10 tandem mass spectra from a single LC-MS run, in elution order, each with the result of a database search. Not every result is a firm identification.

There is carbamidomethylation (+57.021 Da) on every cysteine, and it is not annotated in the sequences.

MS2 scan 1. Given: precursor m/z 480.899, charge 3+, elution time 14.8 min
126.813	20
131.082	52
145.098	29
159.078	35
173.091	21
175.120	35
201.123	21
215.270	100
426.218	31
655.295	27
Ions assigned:
y(1) +R: 175.12
y(3) +NH: 426.22
y(5) +ND: 655.30
b(2) +SA: 159.08
a(2): 131.08
TA-CO internal: 145.10
TA internal: 173.09
VT internal: 201.12
Interpretation: SAVTAQDINDNHR
Confidence: very likely, 90%
Could also be: none found

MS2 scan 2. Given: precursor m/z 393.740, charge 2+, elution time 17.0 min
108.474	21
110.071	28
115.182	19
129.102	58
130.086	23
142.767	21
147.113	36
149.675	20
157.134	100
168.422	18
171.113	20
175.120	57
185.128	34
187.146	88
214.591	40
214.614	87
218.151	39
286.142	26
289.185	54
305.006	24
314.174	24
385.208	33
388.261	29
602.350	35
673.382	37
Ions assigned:
y(1) +K: 147.11
y(2) +A: 218.15
y(3) +A: 289.19
y(4) +V: 388.26
y(6) +DV: 602.35
y(7) +A: 673.38
b(2) +LA: 185.13
y(1)-H2O: 129.10
y(1)-NH3: 130.09
a(2): 157.13
VA internal: 171.11
ADV internal: 286.14
ADVV internal: 385.21
Interpretation: LADVVAAK
Confidence: near certain, 99%
Could also be: none found

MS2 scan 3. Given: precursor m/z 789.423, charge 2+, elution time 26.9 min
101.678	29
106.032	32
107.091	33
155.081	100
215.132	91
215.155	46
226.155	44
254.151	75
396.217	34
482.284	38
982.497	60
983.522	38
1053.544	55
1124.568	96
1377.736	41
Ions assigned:
y(4): 482.28
y(9): 982.50
y(10) +A: 1053.54
y(11) +A: 1124.57
y(14) +PGV: 1377.74
PGV internal: 254.15
Interpretation: VTPGVAATGNLDAVHR
Confidence: very likely, 90%
Could also be: none found

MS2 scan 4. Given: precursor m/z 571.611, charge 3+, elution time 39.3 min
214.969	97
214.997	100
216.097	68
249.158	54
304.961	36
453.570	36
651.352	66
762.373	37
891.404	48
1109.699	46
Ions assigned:
y(7): 762.37
y(8) +E: 891.40
b(2) +SQ: 216.10
Interpretation: SQLGADIHEIDNSASR
Confidence: toss-up, 60%
Could also be: something unlisted, toss-up, 40%

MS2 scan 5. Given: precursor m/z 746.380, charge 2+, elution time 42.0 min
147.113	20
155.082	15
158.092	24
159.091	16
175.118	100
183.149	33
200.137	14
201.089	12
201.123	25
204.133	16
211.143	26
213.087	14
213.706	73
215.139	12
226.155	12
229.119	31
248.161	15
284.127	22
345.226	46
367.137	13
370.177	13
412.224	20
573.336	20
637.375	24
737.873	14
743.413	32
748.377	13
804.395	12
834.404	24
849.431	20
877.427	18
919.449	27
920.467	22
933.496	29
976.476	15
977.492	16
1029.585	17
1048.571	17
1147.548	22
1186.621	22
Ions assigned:
y(1) +R: 175.12
y(3) +AV: 345.23
y(5) +LD: 573.34
b(7): 804.40
b(10) +DLD: 1147.55
y(1)-NH3: 158.09
precursor-NH3 2+: 737.87
Interpretation: RFQGSLDDLDAVR
Confidence: very likely, 90%
Could also be: none found

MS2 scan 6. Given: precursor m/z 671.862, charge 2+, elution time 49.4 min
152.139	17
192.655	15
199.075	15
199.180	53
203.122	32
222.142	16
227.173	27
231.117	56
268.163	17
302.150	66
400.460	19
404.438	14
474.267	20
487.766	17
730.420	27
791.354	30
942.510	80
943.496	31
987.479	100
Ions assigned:
y(8): 730.42
y(10) +PD: 942.51
b(2) +MV: 231.12
b(3) +A: 302.15
a(2): 203.12
AVP internal: 268.16
Interpretation: MVAVPDAASIAAAR
Confidence: very likely, 90%
Could also be: none found

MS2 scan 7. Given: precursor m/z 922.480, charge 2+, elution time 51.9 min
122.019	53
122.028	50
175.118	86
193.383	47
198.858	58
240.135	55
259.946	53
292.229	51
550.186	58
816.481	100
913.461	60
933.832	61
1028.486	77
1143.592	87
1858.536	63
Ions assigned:
y(1) +R: 175.12
y(7): 816.48
y(10) +PDD: 1143.59
b(9): 913.46
b(10) +D: 1028.49
b(3)-H2O: 240.14
Interpretation: GSLVGMRPDDLAVQMVR
Confidence: very likely, 90%
Could also be: none found

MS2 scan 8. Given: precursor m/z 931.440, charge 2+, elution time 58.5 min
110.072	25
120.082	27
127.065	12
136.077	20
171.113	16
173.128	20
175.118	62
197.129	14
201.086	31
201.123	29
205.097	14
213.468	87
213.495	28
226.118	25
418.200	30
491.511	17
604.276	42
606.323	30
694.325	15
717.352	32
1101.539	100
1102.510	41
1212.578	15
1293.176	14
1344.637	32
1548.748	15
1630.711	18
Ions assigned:
y(1) +R: 175.12
y(4) +AGD: 418.20
y(6) +GE: 604.28
y(7) +L: 717.35
y(10) +PWT: 1101.54
y(12) +DQ: 1344.64
b(2) +AE: 201.09
y(11)-NH3: 1212.58
IG internal: 171.11
GF internal: 205.10
QP internal: 226.12
imm F: 120.08
Interpretation: AEIGFDQPWTLGEAGDR
Confidence: very likely, 90%
Could also be: none found

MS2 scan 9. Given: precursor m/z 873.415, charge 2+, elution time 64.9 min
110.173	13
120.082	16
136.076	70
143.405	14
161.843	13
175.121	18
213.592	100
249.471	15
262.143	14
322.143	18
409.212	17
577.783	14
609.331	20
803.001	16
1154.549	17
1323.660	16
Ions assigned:
y(2) +DK: 262.14
y(3) +F: 409.21
y(5) +SL: 609.33
y(12): 1323.66
b(3) +TGY: 322.14
imm F: 120.08
imm Y: 136.08
Interpretation: TGYTTDADALQSLFDK
Confidence: very likely, 90%
Could also be: none found

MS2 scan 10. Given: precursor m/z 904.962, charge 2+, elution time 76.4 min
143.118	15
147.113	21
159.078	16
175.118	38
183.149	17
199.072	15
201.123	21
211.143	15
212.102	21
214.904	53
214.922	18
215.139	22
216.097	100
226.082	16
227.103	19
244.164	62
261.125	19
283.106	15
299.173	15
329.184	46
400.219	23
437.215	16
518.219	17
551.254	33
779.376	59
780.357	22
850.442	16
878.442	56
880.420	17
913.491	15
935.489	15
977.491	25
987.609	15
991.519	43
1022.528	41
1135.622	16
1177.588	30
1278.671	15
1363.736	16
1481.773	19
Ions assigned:
y(1) +K: 147.11
y(2) +P: 244.16
y(11): 1278.67
b(2) +SQ: 216.10
b(3) +L: 329.18
b(4) +A: 400.22
b(2)-NH3: 199.07
Interpretation: SQLAMTWGTETFIVPK
Confidence: very likely, 90%
Could also be: none found

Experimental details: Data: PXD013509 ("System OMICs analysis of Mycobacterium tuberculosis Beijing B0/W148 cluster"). organism=Mycobacterium tuberculosis. Sample conditions: material: cells; medium: Middlebrook 7H9 with OADC; extract: whole-cell lysate, in-gel trypsin digest. Digested with trypsin. Spectra were acquired on Q Exactive.